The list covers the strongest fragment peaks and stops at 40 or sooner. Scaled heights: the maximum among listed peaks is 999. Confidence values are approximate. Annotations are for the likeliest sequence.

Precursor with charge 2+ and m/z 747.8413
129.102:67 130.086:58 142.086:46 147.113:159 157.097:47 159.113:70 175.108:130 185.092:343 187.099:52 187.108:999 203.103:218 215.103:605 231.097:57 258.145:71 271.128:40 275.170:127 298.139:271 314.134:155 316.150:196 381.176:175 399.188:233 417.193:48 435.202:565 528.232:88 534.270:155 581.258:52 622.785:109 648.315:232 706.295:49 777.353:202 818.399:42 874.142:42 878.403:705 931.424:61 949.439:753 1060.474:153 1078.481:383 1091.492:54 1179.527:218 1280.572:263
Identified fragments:
187.108 → a2
949.439 → y8
878.403 → y7
215.103 → b2
435.202 → y3
1078.481 → y9
185.092 → internal TT-H2O
298.139 → b3-H2O
1280.572 → y11
399.188 → b4-H2O
648.315 → y5
203.103 → internal TT
1179.527 → y10
777.353 → y6
316.150 → b3
147.113 → y1
534.270 → y4
1060.474 → b10
175.108 → internal TT-CO
275.170 → y2
528.232 → b5-H2O
258.145 → y2-NH3
129.102 → y1-H2O
931.424 → y8-H2O
130.086 → y1-NH3
231.097 → internal TE
581.258 → y10-H2O++
417.193 → b4
Putative IDs: {"DVTTEATENVC(+57.02)QK": "99%"}
PTMs: carbamidomethylation on C11; Error: +0.8 ppm; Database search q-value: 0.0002; Order not fixed by the main ion series: D1-V2

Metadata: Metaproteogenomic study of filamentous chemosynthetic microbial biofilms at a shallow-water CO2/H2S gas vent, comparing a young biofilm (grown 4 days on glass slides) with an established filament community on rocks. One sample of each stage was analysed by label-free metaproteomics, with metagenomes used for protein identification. Conditions of this sample: organism: microbial mat metagenome (Epsilon- and Gammaproteobacteria); material: filamentous microbial biofilm; setting: shallow-water marine gas vent, about 3 m depth; extract: total protein, Laemmli buffer and urea, in-gel trypsin digest; method: label-free nanoLC-MS/MS, C18, Q Exactive HF, data-dependent acquisition. The digestion used trypsin.